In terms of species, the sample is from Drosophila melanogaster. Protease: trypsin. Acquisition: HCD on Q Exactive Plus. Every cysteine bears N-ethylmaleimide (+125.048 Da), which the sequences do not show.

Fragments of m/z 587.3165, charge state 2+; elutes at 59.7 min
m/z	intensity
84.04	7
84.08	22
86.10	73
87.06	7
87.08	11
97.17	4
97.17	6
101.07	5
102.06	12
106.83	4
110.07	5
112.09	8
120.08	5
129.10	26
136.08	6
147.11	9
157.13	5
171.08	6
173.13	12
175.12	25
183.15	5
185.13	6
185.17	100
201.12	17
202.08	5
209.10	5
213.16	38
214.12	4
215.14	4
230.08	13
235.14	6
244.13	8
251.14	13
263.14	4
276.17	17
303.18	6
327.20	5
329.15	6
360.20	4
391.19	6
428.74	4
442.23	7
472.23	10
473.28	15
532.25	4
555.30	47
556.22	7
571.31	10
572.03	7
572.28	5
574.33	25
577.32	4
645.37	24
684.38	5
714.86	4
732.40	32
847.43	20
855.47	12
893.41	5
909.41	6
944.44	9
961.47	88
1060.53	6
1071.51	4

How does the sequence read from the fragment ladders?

From precursor m/z 587.3165 and charge 2+, the neutral mass comes to 1172.618 Da.

y ions in order from the C-terminus, measured from water plus a proton (19.018):
y1 175.12: +156.10 = R
y2 303.18: +128.06 = Q
y4 473.28: +170.10 = a gap consistent with A + V, or G + L/I
y5 574.33: +101.05 = T
y6 645.37: +71.04 = A
y7 732.40: +87.03 = S
y8 847.43: +115.03 = D
y9 961.47: +114.04 = N
y10 1060.53: +99.06 = V
How far from the last y ion to MH+? 113.10 = L/I

b ladder (N-terminus first), start = proton (1.007):
b2 213.16: +212.15 = a gap consistent with L/I + V
b3 327.20: +114.04 = N
b4 442.23: +115.03 = D

Result: LVNDSAT[gap 170.10]QR, incomplete where a mass is shown. Mass does not tell L from I, so L stands for either.

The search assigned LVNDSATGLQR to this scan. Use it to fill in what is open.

- GL: calculated 170.106, observed 170.10
The whole peptide comes to 1172.615 Da, against 1172.618 measured.

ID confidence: 0.99
Assignments:
mz,ion
175.12,y1 +R
303.18,y2 +Q
473.28,y4 +GL
574.33,y5 +T
645.37,y6 +A
732.40,y7 +S
847.43,y8 +D
961.47,y9 +N
1060.53,y10 +V
213.16,b2 +LV
327.20,b3 +N
442.23,b4 +D
944.44,y9-NH3
472.23,y9-H2O²⁺
185.17,a2
202.08,ND-CO internal
214.12,VN internal
230.08,ND internal
329.15,VND internal
84.04,Imm-Q-NH3
86.10,Imm-L/I
87.06,Imm-N
101.07,Imm-Q
112.09,Imm-R-NH3